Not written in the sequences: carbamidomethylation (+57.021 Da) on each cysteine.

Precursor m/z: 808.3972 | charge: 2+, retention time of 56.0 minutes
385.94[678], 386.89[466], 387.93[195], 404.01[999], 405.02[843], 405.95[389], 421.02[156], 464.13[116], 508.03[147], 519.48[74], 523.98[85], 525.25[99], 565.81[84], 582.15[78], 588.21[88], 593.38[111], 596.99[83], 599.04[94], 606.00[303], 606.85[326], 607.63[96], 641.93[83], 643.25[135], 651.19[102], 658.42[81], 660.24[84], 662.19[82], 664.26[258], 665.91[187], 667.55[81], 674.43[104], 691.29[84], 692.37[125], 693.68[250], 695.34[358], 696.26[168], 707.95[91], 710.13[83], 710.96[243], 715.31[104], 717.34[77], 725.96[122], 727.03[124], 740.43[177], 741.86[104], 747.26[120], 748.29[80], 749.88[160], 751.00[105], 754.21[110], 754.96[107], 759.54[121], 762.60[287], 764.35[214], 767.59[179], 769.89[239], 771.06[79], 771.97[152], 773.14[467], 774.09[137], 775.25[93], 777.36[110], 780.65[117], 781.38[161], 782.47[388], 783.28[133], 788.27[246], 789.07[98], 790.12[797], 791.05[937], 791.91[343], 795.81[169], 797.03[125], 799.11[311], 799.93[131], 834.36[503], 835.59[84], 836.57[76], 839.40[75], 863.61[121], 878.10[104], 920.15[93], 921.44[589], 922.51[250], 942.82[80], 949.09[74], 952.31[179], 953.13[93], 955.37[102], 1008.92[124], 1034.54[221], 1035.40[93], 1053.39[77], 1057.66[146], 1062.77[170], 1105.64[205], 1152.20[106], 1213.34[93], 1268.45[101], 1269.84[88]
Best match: FAEYAISGLAETSEK
Match confidence: 99%
Mods: none
Formula: C72H110N16O26
Precursor error: +1.3 ppm
Backbone bonds with an ion: 8 of 14
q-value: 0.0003
Neutral mass: 1614.780 Da
Interpreted peaks:
m/z 464.13: y4
m/z 582.15: b5
m/z 593.38: y5
m/z 664.26: y6
m/z 695.34: b6
m/z 696.26: b6 M+1
m/z 764.35: b7-H2O
m/z 777.36: y7
m/z 782.47: b7
m/z 783.28: b7 M+1
m/z 799.11: p-H2O²⁺
m/z 834.36: y8
m/z 839.40: b8
m/z 921.44: y9
m/z 922.51: y9 M+1
m/z 1034.54: y10
m/z 1035.40: y10 M+1
m/z 1105.64: y11

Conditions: Cleavage enzyme: trypsin. Method used for fragmentation: CID. Fragment tolerance: 0.5 m/z.